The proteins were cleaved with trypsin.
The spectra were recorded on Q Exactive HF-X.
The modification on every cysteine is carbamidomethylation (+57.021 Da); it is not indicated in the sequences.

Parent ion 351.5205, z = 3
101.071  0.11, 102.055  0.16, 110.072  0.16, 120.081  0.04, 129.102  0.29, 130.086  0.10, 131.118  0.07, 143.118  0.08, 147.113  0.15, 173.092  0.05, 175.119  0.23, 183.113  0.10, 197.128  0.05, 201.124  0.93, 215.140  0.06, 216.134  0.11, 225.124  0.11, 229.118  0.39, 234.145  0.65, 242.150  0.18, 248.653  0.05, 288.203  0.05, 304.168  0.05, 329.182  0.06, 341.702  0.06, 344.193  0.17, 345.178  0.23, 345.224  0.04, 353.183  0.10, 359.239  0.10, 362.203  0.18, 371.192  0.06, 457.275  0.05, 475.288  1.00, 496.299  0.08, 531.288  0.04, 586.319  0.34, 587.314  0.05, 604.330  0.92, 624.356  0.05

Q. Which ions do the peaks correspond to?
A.
| m/z | ion |
|---|---|
| 101.071 | imm(Q) |
| 102.055 | imm(E) |
| 110.072 | imm(H) |
| 175.119 | y1+ |
| 201.124 | a2+ |
| 229.118 | b2+ |
| 248.653 | y4++ |
| 288.203 | y2+ |
| 304.168 | y5-NH3++ |
| 359.239 | y3+ |
| 496.299 | y4+ |
| 624.356 | y5+ |

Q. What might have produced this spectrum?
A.
1) VEAEQHALR (secure, 99%)

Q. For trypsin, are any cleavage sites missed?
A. Missed cleavages: none.